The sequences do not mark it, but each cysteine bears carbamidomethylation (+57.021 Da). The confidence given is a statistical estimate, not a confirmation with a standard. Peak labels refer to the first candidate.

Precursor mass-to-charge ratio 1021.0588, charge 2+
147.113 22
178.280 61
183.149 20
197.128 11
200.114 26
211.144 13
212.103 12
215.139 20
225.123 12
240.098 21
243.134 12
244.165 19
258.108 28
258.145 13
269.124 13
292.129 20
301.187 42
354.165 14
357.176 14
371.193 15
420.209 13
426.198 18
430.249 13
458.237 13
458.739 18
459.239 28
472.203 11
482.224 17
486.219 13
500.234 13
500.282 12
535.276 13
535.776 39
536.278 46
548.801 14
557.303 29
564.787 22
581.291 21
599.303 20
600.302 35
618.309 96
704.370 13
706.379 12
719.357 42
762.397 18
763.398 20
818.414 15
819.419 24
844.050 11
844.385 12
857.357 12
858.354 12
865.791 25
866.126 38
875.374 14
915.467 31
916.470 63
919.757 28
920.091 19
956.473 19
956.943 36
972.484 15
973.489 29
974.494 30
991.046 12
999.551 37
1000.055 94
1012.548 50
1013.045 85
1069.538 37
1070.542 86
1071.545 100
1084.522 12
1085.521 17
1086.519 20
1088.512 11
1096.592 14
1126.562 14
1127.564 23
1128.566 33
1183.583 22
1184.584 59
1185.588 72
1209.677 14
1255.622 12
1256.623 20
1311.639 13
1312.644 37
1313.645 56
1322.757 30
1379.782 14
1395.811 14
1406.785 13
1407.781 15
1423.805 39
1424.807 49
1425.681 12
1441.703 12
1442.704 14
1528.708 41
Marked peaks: no assignments
Assignment: not identified

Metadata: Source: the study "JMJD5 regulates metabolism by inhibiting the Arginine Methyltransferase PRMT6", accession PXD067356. The study covers Homo sapiens and Mus musculus. Conditions of this sample: genotype: JMJD5 wild type. enzyme=trypsin. How were the spectra acquired? On Orbitrap Fusion Lumos, using HCD.